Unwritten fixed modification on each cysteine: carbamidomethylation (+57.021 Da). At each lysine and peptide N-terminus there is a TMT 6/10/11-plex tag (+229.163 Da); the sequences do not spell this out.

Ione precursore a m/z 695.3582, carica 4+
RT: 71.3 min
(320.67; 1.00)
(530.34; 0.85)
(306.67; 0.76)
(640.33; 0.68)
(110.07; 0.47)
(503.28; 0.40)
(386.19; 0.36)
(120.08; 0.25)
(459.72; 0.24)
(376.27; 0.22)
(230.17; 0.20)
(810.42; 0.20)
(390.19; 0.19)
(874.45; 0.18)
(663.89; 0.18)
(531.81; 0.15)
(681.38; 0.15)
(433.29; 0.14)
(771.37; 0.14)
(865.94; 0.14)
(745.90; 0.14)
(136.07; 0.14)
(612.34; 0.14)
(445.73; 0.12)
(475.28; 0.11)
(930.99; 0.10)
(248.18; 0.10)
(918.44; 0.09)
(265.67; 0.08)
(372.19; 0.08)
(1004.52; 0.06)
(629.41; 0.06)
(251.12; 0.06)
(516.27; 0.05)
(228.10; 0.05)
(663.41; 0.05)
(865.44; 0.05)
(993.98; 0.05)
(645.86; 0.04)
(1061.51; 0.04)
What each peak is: 110.07 = imm(H), 120.08 = imm(F), 136.07 = imm(Y), 230.17 = tag ion, 265.67 = y3^2, 320.67 = b3^2, 376.27 = y1, 386.19 = b4^2, 390.19 = b1, 433.29 = y2, 459.72 = b5^2, 475.28 = a2, 503.28 = b2, 516.27 = b6^2, 530.34 = y3, 531.81 = y7^2, 612.34 = a3, 629.41 = y4, 640.33 = b3, 645.86 = y9^2, 681.38 = y10^2, 745.90 = y11^2, 771.37 = b4, 810.42 = y12^2, 865.44 = y13-H2O^2, 865.94 = y13-NH3^2, 874.45 = y13^2, 918.44 = b5, 930.99 = y14^2, 993.98 = b14^2, 1004.52 = y15^2
First choice: CLHMFLQEEAIDRNYVPGK
ID confidence: 99%
Chemical formula: C118[13C]8H198N30[15N]2O34S2
Calculated monoisotopic mass: 2777.4399 Da
Mass error: -13.0 ppm
Share of listed intensity explained: 83%
Cleavages seen: 16 of 18
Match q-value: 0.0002
Protein's organism: Mus musculus
Observed mass: 2777.404 Da
Order not shown by the fragments: I11-D12, R13-N14

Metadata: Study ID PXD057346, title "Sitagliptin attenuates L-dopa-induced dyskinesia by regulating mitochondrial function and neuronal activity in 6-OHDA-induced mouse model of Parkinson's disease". Organism of origin: Mus musculus. Sample details: run type: fraction series; material: striatum; mixed conditions: vehicle + L-dopa and sitagliptin + L-dopa; fraction: fraction 11. Proteolysis: trypsin. Run on Orbitrap Exploris 240, fragmented with HCD.